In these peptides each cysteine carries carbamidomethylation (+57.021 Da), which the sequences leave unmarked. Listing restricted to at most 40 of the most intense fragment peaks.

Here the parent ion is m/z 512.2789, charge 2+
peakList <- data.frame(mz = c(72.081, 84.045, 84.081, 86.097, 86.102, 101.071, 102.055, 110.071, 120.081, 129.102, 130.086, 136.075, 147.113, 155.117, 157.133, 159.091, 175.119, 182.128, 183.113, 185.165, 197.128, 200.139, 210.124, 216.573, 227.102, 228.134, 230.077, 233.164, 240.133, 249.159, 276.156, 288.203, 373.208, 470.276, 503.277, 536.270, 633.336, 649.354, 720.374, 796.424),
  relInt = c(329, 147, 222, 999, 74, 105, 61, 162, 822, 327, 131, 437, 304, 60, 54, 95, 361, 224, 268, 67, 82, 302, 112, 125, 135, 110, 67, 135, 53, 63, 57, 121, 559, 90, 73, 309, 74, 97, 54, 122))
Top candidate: QVFLYPEK, probability 99%
Elemental formula: C50H74N10O13 | Theoretical neutral mass: 1022.5437 Da | Precursor mass error: -0.4 ppm | Explained intensity: 74% | Protein match: Apolipoprotein B-100 (APOB, P04114) | Protein's organism: Homo sapiens | Order not shown by the fragments: Q1-V2
Fragment assignments: y1 (147.113), y2 (276.156), y3 (373.208), y4 (536.270), y5 (649.354), y6 (796.424), b2 (228.134), y1-H2O (129.102), y1-NH3 (130.086), b2-H2O (210.124), b4-H2O (470.276), b5-H2O (633.336), a1 (101.071), a2 (200.139), p-H2O^2 (503.277), internal-PE (227.102), immonium V (72.081), immonium E-H2O (84.045), immonium K-NH3 (84.081), immonium L/I (86.097), immonium E (102.055), immonium F (120.081), immonium Y (136.075)

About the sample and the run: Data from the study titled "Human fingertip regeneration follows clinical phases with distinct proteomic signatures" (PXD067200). The sample was taken from Homo sapiens. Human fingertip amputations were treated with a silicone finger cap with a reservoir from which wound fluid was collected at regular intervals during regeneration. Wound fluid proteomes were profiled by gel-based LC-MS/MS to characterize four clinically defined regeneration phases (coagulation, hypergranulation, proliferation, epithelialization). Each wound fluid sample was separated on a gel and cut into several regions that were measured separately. Sample details: material: wound fluid; clinical group: fingertip amputation wound; treatment: silicone finger cap. The protease used was trypsin. Analysis was carried out on Q Exactive HF.